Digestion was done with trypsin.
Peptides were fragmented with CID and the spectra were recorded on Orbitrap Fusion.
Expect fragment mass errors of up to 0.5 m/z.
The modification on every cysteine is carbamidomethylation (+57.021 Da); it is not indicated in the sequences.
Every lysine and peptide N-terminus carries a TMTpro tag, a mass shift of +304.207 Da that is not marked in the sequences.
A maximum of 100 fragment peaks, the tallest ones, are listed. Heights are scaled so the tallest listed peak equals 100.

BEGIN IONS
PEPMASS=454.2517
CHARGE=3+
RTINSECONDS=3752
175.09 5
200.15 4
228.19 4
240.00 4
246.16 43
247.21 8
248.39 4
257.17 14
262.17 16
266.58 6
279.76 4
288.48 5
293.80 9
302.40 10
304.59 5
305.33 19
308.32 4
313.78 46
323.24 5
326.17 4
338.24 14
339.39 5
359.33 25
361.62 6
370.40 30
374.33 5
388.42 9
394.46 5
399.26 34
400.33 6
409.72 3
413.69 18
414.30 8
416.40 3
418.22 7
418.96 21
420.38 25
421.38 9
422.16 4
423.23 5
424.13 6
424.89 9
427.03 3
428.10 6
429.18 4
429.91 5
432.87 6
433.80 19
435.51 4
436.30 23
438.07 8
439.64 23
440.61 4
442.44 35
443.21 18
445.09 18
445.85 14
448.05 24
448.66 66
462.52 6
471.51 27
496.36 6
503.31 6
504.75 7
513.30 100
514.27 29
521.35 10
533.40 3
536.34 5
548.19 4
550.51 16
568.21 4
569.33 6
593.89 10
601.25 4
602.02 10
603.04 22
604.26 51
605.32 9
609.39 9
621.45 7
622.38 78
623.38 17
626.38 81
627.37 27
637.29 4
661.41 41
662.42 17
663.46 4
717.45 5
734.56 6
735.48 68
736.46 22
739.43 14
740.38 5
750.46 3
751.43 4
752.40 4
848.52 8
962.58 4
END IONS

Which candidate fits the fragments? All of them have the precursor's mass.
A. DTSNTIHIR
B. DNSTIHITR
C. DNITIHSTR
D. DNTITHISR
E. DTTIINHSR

E, i.e. DTTIINHSR. Matches among the b and y ions: 7 for A, 8 for B, 5 for C, 7 for D and 19 for E.

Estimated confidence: 0.99
Matched peaks: 175.09 (y1); 257.17 (y4^2+); 262.17 (y2); 313.78 (y5^2+); 359.33 (b4-18^2+); 370.40 (y6^2+); 399.26 (y3); 400.33 (y3 iso1); 420.38 (b1); 421.38 (b1 iso1); 424.89 (b5^2+); 448.66 (precursor-18^3+); 471.51 (y8^2+); 503.31 (b2-18); 513.30 (y4); 514.27 (y4 iso1); 521.35 (b2); 550.51 (b7^2+); 593.89 (b8^2+); 609.39 (y5-17); 622.38 (b3); 623.38 (b3 iso1); 626.38 (y5); 627.37 (y5 iso1); 717.45 (b4-18); 735.48 (b4); 736.46 (b4 iso1); 739.43 (y6); 740.38 (y6 iso1); 848.52 (b5); 962.58 (b6)